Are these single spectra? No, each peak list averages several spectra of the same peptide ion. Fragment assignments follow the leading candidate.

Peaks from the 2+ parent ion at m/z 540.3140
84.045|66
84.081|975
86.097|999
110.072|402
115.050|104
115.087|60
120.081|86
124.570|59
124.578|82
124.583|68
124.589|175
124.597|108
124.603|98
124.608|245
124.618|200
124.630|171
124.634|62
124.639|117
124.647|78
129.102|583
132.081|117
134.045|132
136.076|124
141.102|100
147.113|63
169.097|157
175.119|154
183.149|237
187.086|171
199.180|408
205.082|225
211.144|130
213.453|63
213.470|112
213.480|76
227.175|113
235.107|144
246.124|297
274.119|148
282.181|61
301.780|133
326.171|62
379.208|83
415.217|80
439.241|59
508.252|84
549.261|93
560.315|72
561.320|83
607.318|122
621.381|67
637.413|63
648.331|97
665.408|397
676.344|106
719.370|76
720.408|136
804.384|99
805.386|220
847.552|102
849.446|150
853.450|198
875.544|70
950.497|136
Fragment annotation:
  84.045 imm. Q-NH3
  86.097 imm. L/I
  134.045 y1
  199.180 a2
  205.082 y2
  227.175 b2
  282.181 PLA internal
  415.217 y4
  439.241 GRPQ internal
  637.413 a6
  665.408 b6
  847.552 a8
  853.450 y8
  875.544 b8
Call: LIGRPQPLAD (0.90)
Molecular formula: C48H82N14O14; Share of listed intensity explained: 28%; Backbone bonds with an ion: 4 of 9; Protein's organism: Escherichia coli; Residues the ladder does not order: G3-Q6, P7-L8

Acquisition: The specimen is from Escherichia coli. The technique used to fragment the peptides was HCD.